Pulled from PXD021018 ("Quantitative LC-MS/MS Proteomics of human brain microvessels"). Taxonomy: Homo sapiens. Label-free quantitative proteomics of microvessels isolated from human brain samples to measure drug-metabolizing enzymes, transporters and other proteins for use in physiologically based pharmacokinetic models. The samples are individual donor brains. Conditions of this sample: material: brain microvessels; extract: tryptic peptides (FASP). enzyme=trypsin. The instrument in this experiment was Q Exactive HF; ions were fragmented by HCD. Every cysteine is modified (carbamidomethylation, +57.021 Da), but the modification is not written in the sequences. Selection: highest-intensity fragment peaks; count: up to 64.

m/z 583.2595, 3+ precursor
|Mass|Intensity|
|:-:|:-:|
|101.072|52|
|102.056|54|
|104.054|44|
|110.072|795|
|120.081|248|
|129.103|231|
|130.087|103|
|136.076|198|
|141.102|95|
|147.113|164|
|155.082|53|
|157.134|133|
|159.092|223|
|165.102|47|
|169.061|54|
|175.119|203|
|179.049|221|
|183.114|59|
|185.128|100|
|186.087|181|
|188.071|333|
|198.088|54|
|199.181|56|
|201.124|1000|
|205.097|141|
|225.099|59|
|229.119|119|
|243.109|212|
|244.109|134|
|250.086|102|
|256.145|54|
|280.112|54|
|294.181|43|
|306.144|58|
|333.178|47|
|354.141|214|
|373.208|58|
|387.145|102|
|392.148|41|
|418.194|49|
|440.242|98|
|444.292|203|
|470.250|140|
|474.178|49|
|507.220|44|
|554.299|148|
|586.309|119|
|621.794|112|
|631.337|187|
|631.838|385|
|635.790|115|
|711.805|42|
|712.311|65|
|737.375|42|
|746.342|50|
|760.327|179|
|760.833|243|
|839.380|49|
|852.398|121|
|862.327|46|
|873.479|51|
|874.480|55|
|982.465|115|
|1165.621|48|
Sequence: DLPWRPAEDGHSHAC (confidence 90%)
Modifications: only the fixed ones; Explained intensity: 38%; Precursor neutral mass: 1746.757 Da; Peptide ends: one end was not made by the enzyme
What each peak is: 201.124 [a2+], 110.072 [immonium H], 760.833 [y13++ M+1], 159.092 [immonium W], 179.049 [y1+], 760.327 [y13++], 229.119 [b2+], 250.086 [y2+], 387.145 [y3+], 440.242 [internal PWR], 712.311 [y12++ M+1], 102.056 [immonium E], 474.178 [y4+], 507.220 [y13+++], 711.805 [y12++], 737.375 [internal PWRPAE], 392.148 [y7++]